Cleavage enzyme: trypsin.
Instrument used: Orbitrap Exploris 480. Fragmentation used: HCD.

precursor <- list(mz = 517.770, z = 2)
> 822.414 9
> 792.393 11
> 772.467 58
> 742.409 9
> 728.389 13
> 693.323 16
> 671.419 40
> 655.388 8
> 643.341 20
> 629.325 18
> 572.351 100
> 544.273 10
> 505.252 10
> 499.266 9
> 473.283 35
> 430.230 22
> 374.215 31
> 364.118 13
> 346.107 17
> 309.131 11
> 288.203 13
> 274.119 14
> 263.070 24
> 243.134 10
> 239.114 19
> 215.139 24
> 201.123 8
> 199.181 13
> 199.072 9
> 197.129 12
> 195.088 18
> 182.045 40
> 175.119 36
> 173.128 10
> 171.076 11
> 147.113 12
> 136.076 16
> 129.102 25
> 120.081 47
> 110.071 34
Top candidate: DM(ox)TVGQVLR
Conf.: very high
Modifications: oxidation on M2; Formula: C42H75N13O15S; Bond coverage: 5 of 8; Observed mass: 1033.525 Da
Assigned peaks:
> 822.414 9 = none
> 792.393 11 = none
> 772.467 58 = y(7)
> 742.409 9 = none
> 728.389 13 = none
> 693.323 16 = none
> 671.419 40 = y(6)
> 655.388 8 = none
> 643.341 20 = none
> 629.325 18 = none
> 572.351 100 = y(5)
> 544.273 10 = none
> 505.252 10 = none
> 499.266 9 = none
> 473.283 35 = none
> 430.230 22 = none
> 374.215 31 = none
> 364.118 13 = b(3)
> 346.107 17 = b(3)-H2O
> 309.131 11 = none
> 288.203 13 = y(2)
> 274.119 14 = none
> 263.070 24 = b(2)
> 243.134 10 = none
> 239.114 19 = none
> 215.139 24 = none
> 201.123 8 = none
> 199.181 13 = none
> 199.072 9 = b(2)-CH4SO
> 197.129 12 = none
> 195.088 18 = none
> 182.045 40 = none
> 175.119 36 = y(1)
> 173.128 10 = none
> 171.076 11 = none
> 147.113 12 = none
> 136.076 16 = none
> 129.102 25 = none
> 120.081 47 = none
> 110.071 34 = none